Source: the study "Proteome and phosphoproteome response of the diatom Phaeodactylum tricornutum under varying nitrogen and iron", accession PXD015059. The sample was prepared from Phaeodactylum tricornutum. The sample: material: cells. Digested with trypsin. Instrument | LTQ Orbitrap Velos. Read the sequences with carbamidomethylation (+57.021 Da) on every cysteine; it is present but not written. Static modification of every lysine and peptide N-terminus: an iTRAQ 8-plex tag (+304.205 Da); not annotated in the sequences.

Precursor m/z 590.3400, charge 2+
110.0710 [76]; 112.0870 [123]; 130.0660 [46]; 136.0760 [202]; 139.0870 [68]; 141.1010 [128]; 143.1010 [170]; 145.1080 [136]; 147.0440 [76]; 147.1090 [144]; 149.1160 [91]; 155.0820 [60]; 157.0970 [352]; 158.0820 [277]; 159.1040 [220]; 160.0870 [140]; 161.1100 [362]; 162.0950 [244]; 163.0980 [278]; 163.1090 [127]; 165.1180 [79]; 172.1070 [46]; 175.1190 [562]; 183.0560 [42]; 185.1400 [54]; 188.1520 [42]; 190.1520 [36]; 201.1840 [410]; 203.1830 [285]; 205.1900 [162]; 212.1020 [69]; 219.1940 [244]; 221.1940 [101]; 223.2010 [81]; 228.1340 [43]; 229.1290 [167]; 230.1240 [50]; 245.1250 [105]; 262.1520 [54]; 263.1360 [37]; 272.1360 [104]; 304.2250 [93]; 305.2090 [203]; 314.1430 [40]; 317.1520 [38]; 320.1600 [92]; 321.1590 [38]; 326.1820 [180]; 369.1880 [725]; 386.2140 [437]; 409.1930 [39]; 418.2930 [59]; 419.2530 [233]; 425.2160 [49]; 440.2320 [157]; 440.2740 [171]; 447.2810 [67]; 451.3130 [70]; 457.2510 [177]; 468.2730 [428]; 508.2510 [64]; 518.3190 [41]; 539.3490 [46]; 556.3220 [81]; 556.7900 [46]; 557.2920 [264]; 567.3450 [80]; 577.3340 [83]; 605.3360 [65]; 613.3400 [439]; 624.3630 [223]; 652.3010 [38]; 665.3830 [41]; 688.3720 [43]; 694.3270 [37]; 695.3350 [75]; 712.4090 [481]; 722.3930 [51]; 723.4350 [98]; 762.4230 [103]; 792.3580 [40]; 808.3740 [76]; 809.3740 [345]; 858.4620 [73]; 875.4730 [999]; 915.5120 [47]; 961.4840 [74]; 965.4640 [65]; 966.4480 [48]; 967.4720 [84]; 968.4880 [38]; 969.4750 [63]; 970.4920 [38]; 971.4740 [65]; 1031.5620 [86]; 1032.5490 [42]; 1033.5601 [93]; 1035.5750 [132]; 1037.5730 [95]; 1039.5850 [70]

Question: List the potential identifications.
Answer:
#1 YVGVAPGGR [99%]

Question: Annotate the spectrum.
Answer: 112.09: imm R-NH3, 136.08: imm Y, 175.12: y1, 212.10: internal PGG, 228.13: internal GVA, 229.13: y5++, 272.14: y3-NH3, 369.19: y4-NH3, 386.21: y4, 440.27: a1, 457.25: y5, 468.27: b1, 539.35: a2, 556.32: y6, 567.35: b2, 613.34: y7, 624.36: b3, 712.41: y8, 723.44: b4

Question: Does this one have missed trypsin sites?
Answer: No missed cleavages.

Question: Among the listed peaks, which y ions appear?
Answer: y1, y4, y5, y6, y7 and y8.